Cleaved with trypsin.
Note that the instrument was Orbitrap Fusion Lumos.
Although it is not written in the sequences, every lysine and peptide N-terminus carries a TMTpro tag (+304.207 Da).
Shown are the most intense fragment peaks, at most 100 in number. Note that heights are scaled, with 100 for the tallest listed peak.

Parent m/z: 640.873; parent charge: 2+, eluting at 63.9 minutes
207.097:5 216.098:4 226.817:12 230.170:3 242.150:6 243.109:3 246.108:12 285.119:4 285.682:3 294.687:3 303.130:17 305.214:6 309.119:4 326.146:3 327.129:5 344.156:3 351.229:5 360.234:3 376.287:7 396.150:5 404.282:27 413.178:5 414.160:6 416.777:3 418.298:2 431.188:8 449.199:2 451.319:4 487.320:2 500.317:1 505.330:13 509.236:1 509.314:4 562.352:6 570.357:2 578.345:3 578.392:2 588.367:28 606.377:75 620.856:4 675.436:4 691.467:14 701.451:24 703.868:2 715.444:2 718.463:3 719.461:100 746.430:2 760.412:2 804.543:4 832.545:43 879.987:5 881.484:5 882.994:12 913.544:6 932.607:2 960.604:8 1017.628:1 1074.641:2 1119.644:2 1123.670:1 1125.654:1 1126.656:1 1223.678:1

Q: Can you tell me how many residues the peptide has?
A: 10 amino acid residues.

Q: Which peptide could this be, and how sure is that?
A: VTTIIQGGTS (prob. 99%)

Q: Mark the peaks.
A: {"y2": 207.097, "y5": 449.199, "b1": 404.282, "b2": 505.330, "b3": 606.377, "b4": 719.461, "b5": 832.545, "b6": 960.604, "b7": 1017.628, "b8": 1074.641, "y3-H2O": 246.108, "y4-H2O": 303.130, "y5-H2O": 431.188, "b2-H2O": 487.320, "b3-H2O": 588.367, "b4-H2O": 701.451, "a1": 376.287, "a4": 691.467, "a6": 932.607, "GGT internal": 216.098, "IQ internal": 242.150, "QGG internal": 243.109, "QGGT internal": 344.156, "tag ion": 305.214}